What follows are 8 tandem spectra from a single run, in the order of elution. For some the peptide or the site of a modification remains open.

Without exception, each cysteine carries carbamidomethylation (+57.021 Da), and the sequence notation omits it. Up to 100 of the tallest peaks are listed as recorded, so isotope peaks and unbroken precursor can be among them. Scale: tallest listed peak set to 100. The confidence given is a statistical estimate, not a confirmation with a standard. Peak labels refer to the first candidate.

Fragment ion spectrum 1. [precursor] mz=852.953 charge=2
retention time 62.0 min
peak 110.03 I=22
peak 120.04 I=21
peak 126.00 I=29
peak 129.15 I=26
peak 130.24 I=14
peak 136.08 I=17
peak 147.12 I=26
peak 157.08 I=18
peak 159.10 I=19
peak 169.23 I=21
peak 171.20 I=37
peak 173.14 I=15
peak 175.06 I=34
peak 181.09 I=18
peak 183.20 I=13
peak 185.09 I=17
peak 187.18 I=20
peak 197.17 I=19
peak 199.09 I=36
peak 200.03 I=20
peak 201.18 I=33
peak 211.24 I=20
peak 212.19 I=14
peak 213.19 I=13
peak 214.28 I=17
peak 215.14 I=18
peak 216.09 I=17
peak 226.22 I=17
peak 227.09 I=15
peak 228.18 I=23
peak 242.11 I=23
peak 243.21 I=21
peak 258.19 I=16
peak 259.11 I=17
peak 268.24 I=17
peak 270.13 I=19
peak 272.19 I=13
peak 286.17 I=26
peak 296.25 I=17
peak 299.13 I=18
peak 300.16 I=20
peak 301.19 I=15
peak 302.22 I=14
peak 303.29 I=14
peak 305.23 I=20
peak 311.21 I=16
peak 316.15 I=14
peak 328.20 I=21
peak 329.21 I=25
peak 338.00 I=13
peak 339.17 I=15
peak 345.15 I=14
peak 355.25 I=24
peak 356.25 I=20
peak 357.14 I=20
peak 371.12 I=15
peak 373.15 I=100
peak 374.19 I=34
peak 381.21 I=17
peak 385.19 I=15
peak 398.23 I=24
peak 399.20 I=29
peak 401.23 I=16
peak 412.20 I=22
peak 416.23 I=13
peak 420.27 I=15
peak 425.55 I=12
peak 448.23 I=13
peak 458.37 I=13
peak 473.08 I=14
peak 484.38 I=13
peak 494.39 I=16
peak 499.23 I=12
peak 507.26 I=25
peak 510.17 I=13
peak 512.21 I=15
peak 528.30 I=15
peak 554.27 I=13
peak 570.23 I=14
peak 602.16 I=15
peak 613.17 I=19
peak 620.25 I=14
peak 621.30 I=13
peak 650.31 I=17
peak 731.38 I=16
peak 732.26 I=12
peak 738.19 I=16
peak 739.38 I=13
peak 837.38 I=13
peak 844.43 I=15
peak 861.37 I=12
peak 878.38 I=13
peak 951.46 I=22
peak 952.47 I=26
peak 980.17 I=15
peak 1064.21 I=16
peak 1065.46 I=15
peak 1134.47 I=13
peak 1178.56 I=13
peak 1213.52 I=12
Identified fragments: nothing assigned
First choice: no reliable match
Observed mass: 1703.891 Da

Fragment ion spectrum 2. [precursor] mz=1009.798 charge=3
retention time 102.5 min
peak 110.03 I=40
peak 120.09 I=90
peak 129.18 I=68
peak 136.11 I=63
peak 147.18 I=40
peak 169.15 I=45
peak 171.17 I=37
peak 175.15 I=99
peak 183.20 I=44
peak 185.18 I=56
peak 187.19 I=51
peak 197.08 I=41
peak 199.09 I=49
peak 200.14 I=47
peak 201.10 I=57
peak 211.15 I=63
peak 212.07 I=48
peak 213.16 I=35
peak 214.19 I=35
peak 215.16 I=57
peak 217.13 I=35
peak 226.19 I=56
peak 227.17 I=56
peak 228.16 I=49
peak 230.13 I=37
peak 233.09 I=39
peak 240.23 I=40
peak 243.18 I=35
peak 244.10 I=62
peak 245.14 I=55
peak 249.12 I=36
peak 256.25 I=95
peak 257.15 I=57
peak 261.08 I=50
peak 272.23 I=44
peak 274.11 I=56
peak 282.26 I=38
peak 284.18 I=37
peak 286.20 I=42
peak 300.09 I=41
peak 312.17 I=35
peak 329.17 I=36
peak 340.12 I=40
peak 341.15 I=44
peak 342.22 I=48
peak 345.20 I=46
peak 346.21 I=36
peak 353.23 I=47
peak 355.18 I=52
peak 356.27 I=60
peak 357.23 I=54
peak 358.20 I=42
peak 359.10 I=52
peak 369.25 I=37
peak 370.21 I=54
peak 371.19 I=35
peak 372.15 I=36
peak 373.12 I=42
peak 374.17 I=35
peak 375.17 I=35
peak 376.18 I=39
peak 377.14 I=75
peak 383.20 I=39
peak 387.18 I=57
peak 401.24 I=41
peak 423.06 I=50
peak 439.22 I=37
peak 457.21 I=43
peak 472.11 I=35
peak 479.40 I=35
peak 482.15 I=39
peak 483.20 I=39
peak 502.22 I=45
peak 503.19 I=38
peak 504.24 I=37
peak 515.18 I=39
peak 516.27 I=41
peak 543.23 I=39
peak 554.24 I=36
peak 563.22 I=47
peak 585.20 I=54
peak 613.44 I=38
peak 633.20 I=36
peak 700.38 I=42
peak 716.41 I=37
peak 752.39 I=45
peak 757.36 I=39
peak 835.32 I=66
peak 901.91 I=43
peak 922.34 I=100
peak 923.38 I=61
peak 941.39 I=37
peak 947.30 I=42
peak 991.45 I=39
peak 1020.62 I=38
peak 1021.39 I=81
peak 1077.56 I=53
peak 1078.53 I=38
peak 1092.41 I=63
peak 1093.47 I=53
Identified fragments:
  147.18 y1
  585.20 y5
  472.11 b3
  922.34 b15++
  110.03 imm(H)
  136.11 imm(Y)
First choice: WREILNTDSM[+15.9949]HYHGSNTGNGGVVHSDK (0.50)
Observed mass: 3026.372 Da

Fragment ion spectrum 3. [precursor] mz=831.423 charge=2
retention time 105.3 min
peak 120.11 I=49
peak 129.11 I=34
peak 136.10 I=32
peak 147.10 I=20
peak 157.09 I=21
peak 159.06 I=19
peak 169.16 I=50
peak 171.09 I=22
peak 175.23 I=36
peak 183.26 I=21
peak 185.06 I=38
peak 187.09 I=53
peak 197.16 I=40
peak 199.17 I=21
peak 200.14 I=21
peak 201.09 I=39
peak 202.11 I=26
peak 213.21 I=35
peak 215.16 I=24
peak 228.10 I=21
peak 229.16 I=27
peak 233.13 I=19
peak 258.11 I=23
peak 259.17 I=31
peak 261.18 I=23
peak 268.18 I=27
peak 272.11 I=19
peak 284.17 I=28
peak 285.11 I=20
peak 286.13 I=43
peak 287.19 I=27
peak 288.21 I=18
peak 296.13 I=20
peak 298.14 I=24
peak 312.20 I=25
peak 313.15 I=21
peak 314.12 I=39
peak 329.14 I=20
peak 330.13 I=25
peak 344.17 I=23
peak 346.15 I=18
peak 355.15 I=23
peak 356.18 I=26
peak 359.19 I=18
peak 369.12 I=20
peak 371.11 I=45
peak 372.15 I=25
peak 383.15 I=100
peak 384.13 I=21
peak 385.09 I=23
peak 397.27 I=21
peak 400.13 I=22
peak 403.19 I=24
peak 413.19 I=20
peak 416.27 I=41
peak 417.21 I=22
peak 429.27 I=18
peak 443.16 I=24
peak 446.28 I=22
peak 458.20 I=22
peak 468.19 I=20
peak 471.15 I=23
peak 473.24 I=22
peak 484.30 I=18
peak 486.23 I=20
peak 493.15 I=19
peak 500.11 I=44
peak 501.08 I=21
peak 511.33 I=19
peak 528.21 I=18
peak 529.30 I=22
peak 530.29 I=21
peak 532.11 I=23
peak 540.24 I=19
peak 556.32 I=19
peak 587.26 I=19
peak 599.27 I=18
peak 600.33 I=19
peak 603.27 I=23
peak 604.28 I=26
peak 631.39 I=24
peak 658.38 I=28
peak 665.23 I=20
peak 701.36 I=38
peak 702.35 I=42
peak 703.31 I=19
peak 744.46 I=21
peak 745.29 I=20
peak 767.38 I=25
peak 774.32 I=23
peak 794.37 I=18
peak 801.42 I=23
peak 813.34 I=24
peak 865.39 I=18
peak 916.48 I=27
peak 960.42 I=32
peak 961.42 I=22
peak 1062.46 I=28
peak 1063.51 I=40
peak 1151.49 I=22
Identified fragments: nothing assigned
First choice: not identified
Observed mass: 1660.831 Da

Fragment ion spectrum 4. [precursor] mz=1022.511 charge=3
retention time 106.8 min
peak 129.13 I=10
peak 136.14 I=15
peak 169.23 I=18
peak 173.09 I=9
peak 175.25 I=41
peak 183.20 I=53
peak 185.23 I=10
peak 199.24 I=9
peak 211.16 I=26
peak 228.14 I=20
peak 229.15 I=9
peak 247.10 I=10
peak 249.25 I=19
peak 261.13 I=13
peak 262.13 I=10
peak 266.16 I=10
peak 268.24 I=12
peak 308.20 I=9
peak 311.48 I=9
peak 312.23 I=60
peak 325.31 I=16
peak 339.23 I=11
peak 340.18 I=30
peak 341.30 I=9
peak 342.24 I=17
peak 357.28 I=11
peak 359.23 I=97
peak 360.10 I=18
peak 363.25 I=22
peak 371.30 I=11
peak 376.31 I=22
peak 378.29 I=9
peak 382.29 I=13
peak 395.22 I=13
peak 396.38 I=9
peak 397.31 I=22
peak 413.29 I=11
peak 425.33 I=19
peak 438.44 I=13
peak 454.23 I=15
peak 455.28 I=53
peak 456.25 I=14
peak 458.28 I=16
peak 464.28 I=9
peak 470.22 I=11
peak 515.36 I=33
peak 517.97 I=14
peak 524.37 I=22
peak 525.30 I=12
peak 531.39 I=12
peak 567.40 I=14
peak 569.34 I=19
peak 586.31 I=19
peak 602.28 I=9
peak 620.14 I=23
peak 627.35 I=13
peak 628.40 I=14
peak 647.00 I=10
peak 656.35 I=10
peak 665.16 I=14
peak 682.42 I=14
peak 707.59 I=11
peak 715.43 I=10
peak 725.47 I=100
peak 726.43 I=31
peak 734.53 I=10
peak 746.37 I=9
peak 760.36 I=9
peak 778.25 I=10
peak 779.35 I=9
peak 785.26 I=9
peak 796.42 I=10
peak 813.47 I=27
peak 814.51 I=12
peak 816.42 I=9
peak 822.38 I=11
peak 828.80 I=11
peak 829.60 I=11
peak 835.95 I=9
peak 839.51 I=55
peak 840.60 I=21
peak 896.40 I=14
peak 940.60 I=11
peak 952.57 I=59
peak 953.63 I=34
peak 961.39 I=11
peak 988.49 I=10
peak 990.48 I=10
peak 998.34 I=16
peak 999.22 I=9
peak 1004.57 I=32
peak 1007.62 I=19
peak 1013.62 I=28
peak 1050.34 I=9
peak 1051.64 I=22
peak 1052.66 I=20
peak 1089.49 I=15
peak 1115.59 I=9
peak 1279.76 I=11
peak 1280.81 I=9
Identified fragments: nothing assigned
First choice: not identified
Observed mass: 3064.511 Da

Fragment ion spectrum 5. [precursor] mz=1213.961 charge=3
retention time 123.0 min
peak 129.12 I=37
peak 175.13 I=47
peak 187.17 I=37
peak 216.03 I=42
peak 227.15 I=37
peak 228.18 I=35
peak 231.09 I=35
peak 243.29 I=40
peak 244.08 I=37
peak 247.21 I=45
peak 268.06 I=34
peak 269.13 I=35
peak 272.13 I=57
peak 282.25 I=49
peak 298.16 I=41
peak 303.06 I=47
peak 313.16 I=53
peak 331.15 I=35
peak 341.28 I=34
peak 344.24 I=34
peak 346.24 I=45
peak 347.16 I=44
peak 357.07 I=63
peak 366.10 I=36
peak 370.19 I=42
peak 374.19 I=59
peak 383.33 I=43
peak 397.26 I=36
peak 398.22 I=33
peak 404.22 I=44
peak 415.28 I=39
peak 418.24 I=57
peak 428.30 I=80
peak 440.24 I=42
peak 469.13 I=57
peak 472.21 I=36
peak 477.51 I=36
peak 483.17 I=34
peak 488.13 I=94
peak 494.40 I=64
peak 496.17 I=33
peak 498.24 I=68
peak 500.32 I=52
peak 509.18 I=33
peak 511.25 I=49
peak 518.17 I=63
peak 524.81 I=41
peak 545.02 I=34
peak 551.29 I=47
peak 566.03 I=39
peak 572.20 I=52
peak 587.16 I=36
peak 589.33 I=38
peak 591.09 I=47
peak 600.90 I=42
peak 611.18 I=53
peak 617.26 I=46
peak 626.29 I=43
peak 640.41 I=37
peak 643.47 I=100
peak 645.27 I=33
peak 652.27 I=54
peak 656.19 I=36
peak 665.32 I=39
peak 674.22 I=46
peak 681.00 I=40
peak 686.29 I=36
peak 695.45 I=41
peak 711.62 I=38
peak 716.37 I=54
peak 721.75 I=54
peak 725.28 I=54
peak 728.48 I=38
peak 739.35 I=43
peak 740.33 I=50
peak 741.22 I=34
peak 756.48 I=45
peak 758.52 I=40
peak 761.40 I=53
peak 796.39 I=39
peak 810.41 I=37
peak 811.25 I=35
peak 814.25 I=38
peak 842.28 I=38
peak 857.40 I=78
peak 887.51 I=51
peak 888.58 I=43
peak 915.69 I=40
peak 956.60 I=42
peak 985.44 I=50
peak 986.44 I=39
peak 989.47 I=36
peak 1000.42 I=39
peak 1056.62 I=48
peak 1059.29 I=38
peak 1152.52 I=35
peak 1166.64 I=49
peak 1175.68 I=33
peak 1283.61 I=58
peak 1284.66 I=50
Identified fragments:
  175.13 y1
  374.19 y4
  643.47 y7
  756.48 y8
  857.40 y9
  985.44 y10
  1056.62 y11
  331.15 b3
  645.27 b7
  887.51 b9
  1000.42 b10
  303.06 y3 or a3
First choice: VACADGALEIITGQAGDDITVQGSQLAQTLGLVAGAR (0.90)
Share of listed intensity explained: 14%
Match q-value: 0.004
Observed mass: 3638.861 Da
Order not shown by the fragments: V1-C3, A4-A7, L8-E9, I11-L26, G31-V33, A34-A36

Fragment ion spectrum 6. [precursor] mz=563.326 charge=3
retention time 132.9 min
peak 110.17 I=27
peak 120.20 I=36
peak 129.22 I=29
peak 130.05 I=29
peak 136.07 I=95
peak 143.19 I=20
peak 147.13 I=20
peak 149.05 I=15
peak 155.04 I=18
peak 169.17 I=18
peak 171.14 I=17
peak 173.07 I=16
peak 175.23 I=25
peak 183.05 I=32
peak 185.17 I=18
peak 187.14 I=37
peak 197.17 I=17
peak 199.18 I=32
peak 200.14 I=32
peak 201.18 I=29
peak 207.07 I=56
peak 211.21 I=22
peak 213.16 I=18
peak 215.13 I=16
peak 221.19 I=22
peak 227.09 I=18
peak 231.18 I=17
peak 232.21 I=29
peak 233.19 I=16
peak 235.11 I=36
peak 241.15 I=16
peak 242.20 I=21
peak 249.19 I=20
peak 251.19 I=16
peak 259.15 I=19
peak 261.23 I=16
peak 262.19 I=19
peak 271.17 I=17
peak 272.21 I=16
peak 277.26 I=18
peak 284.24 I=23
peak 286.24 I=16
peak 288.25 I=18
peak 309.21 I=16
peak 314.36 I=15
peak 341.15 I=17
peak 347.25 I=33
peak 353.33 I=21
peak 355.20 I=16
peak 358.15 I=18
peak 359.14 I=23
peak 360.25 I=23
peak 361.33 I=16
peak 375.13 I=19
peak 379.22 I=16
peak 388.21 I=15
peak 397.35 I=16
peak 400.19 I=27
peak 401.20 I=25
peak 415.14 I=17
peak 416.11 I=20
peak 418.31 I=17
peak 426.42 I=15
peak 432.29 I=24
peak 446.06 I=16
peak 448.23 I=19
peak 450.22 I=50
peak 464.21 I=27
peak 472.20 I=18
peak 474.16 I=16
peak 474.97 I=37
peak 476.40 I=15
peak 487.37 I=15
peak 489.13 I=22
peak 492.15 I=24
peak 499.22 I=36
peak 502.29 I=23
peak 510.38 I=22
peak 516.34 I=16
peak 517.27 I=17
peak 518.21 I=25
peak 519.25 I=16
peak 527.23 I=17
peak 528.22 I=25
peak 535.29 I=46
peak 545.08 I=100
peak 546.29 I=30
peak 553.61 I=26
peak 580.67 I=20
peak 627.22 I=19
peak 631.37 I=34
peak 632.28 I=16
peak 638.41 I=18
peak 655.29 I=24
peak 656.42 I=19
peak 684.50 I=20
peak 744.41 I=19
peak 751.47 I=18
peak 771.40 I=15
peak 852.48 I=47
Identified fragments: nothing assigned
First choice: no confident match
Observed mass: 1686.956 Da

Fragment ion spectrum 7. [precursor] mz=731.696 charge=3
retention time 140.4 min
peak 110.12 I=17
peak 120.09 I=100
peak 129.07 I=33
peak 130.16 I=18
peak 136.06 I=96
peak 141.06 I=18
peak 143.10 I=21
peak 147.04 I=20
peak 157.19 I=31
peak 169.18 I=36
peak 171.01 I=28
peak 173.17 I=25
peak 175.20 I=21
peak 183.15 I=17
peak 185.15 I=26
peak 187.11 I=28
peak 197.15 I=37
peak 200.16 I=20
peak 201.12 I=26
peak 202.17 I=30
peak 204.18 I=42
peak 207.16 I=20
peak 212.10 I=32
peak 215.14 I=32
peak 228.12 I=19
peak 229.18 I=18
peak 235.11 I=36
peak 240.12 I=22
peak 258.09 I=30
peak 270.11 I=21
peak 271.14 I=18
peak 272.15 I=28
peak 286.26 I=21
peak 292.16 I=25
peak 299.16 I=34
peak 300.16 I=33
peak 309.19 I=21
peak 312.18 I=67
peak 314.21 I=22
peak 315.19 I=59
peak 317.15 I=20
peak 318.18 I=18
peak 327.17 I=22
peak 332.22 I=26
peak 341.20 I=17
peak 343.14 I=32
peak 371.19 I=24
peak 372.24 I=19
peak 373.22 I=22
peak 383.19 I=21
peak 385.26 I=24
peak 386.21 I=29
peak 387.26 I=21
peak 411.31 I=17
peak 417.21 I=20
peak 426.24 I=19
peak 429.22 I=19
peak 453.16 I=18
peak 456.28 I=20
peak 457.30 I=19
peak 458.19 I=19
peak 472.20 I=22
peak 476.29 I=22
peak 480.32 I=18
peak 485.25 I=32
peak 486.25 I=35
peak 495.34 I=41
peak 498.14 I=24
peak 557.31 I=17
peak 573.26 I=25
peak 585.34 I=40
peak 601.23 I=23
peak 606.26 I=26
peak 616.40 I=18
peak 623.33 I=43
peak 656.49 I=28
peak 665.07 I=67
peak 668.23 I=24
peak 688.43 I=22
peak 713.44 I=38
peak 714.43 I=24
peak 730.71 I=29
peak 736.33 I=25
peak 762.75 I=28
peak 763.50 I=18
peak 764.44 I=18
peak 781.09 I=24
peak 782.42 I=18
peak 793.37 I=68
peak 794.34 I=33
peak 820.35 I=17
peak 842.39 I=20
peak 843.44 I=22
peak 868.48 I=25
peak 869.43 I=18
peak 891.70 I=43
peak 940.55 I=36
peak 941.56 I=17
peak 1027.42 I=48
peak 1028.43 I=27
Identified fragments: nothing assigned
First choice: unidentified
Observed mass: 2192.066 Da

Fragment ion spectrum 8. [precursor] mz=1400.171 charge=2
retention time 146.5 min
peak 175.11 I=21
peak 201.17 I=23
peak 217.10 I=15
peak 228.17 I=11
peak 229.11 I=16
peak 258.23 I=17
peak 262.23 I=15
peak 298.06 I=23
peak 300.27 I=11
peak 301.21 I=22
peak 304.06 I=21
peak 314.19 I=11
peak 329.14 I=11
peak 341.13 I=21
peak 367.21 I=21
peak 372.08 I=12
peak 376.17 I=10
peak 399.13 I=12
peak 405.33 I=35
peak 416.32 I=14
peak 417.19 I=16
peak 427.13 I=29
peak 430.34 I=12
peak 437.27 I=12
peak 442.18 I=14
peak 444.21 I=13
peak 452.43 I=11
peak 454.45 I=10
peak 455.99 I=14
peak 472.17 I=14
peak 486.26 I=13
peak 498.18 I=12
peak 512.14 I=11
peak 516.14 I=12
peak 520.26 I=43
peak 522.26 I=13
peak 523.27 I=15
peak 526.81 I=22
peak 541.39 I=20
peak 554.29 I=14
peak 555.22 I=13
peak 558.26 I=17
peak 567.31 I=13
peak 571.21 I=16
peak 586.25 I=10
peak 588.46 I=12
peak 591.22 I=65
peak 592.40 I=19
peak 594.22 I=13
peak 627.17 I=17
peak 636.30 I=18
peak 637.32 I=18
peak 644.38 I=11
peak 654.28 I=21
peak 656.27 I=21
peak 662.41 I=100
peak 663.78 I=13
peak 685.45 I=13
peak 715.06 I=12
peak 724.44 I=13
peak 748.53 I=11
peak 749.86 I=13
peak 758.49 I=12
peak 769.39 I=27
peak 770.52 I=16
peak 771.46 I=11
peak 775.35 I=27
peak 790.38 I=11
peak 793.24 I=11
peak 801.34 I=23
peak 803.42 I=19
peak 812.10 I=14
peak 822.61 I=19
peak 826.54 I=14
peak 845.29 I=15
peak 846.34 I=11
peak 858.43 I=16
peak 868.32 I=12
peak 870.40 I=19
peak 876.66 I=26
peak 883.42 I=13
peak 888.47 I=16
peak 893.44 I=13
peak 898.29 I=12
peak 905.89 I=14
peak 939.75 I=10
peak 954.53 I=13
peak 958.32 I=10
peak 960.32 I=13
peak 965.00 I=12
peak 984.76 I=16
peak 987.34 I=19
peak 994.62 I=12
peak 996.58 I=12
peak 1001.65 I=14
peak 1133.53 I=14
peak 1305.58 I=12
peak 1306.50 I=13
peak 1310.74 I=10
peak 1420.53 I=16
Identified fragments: nothing assigned
First choice: no confident match
Observed mass: 2798.327 Da

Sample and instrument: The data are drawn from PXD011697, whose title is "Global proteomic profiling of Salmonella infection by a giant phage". This sample is of Salmonella phage SPN3US origin. Sample conditions: material: cells; medium: M9CA medium with glucose. Digestion enzyme: trypsin. Data acquired on Orbitrap Fusion Lumos. Fragments were measured at unit resolution, so match them within 0.5 m/z.